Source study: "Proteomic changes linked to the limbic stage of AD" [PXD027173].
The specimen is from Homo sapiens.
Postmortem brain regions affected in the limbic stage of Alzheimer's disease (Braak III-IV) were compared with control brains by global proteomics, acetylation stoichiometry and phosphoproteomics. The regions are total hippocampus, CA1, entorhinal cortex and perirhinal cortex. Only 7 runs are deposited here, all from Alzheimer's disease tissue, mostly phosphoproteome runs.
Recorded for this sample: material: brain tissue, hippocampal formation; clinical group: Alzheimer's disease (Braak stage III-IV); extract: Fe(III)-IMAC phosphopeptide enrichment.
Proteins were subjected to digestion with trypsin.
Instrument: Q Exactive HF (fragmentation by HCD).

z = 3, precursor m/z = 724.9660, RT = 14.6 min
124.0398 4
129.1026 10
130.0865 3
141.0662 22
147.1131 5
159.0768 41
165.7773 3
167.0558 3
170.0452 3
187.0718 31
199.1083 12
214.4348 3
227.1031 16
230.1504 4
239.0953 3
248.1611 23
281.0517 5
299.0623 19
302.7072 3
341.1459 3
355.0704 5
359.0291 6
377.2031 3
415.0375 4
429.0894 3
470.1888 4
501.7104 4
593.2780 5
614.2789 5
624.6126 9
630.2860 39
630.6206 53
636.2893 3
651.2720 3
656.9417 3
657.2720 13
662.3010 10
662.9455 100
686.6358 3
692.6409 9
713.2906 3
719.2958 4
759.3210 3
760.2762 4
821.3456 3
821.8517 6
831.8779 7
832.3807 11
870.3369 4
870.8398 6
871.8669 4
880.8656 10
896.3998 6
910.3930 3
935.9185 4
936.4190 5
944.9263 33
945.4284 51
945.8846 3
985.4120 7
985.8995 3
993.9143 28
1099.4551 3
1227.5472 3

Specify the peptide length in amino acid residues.
Number of residues: 18.

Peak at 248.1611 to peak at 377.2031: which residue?
gap=129.0420; residue=glutamate (E); residue mass=129.0426

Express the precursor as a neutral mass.
2171.876 Da, which is the difference m/z − 1.00728 multiplied by 3.

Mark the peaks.
y16(3+) = 662.9455; y16-H3PO4(2+) iso1 = 945.4284; a2 = 159.0768; y16-H3PO4(2+) = 944.9263; b2 = 187.0718; y16(2+) = 993.9143; y2 = 248.1611; y14-H3PO4(2+) iso1 = 832.3807; y6-H3PO4 = 662.3010; y1-H2O = 129.1026; y14(2+) = 880.8656; y14-H3PO4(2+) = 831.8779; y15-H3PO4(2+) = 896.3998; y1 = 147.1131; y5 = 593.2780; y6 = 760.2762; EPEN internal = 470.1888; y8(2+) = 501.7104; y2-H2O = 230.1504; prec-NH3(3+) = 719.2958; y14-H2O(2+) = 871.8669; PEN internal = 341.1459; y1-NH3 = 130.0865; y3 = 377.2031; y12(2+) = 759.3210

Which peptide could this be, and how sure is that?
GEPENEEKEENKS[+79.9663]SEETK (95%); or GEPENEEKEENKSS[+79.9663]EETK (5%)
The peaks do not settle the modification site.